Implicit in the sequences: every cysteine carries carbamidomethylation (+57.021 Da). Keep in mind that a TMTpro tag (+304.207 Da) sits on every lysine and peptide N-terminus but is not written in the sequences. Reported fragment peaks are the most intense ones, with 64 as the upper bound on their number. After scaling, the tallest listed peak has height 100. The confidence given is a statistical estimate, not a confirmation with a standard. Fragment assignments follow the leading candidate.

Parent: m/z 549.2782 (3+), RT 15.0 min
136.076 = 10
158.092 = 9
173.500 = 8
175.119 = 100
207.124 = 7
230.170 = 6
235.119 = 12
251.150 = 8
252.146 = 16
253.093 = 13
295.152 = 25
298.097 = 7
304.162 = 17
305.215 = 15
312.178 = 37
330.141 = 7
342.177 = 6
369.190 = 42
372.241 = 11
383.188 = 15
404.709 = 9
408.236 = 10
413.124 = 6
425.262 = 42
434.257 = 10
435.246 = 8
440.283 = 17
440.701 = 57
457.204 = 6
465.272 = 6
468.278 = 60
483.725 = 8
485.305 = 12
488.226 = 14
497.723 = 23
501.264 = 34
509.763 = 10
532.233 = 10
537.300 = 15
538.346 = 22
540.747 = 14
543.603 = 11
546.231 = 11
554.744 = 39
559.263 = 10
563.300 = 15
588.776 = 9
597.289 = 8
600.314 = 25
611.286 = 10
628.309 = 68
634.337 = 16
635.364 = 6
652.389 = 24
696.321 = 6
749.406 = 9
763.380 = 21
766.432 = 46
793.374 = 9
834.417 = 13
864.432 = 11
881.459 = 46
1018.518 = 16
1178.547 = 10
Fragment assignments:
175.119,y1
312.178,y2
425.262,y3
538.346,y4
652.389,y5
766.432,y6
881.459,y7
1018.518,y8
509.763,y8++
1178.547,y9
468.278,b1
628.309,b2
383.188,b3++
440.701,b4++
497.723,b5++
554.744,b6++
611.286,b7++
158.092,y1-NH3
295.152,y2-NH3
408.236,y3-NH3
635.364,y5-NH3
749.406,y6-NH3
864.432,y7-NH3
546.231,b6-NH3++
440.283,a1
600.314,a2
543.603,prec-NH3+++
251.150,internal IH
253.093,internal HD
298.097,internal CH
342.177,internal NNI
413.124,internal CHD
457.204,internal DNNI
136.076,Imm-Y
305.215,tag ion
Putative IDs: {"YCHDNNIIHR": "99%"}
Calculated monoisotopic mass: 1644.8115 Da
Mass error: +0.7 ppm
Explained intensity: 69%
Backbone bonds with an ion: 9 of 9
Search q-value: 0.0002

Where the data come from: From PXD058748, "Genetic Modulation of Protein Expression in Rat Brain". The biological source of the sample is Rattus norvegicus. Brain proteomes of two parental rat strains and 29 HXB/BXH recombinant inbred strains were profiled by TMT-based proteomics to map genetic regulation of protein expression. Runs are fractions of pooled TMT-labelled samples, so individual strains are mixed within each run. Experimental condition: material: whole brain. The sample was digested using trypsin. Which instrument and fragmentation? Orbitrap Fusion and HCD.